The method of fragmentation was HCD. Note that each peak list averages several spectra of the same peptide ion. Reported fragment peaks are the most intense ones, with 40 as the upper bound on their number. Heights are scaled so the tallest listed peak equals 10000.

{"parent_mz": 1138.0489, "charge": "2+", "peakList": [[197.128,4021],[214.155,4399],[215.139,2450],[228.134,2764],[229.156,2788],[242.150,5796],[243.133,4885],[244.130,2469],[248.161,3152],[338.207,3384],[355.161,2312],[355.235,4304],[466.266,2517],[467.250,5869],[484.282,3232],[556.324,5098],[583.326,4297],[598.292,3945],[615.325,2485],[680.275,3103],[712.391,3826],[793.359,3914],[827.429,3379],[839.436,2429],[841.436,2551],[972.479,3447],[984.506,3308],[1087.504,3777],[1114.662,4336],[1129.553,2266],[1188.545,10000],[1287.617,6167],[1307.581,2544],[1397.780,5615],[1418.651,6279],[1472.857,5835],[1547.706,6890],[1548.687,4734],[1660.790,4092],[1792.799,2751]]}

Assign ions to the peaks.
248.161 (y2), 712.391 (y6), 841.436 (y7), 972.479 (y8), 1087.504 (y9), 1188.545 (y10), 1287.617 (y11), 1418.651 (y12), 1547.706 (y13), 1660.790 (y14), 242.150 (b2), 355.235 (b3), 484.282 (b4), 615.325 (b5), 338.207 (b3-NH3), 466.266 (b4-H2O), 467.250 (b4-NH3), 598.292 (b5-NH3), 839.436 (b7-H2O), 214.155 (a2), 1129.553 (p-NH3^2), 197.128 (internal LT-H2O), 215.139 (internal LT), 243.133 (internal LE), 1548.687 (y13 13C)

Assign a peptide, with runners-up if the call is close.
1. QLLEMLEMVTDMESTYLTK | very high